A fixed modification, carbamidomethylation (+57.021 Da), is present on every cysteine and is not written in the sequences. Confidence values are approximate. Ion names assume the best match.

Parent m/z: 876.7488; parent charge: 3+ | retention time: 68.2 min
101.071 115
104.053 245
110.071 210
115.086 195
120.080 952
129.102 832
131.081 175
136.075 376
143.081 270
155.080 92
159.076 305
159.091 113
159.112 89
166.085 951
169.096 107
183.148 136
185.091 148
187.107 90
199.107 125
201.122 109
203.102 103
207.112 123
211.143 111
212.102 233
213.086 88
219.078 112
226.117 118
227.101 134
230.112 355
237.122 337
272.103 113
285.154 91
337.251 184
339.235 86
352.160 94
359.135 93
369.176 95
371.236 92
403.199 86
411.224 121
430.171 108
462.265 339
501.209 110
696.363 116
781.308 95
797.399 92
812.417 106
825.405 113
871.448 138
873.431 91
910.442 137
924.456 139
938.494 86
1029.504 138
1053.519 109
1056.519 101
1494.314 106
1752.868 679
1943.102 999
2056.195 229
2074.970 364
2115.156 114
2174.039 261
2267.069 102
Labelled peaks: imm. Q 101.071, imm. M 104.053, a2+ 115.086, imm. F 120.080, b2+ 143.081, y1+ 166.085, b3-H2O+ 212.102, b3+ 230.112, y2+ 237.122, PLK internal 339.235, b5-H2O+ 430.171, b6-H2O+ 501.209, PLKNQD internal 696.363, b8+ 781.308, y8+ 910.442, y16++ 924.456, b19+ 2074.970, b20+ 2174.039
Putative peptide: AASMSAFDPLKNQDEINKNVMSAF
Confidence: strong
Chemical formula: C113H178N30O38S2 | Monoisotopic mass: 2627.2360 Da | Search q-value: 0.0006 | Source protein: TFG protein (Tfg, Q9Z1A1) | Location: 163-186 | Order taken from the database: M4-D8, P9-I16, N17-N19, M21-S22

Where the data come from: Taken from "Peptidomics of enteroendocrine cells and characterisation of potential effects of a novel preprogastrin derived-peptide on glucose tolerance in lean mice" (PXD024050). The sample was obtained from Mus musculus. Peptides analyzed as is, no protease digest. Measurements were performed with Q Exactive as the instrument.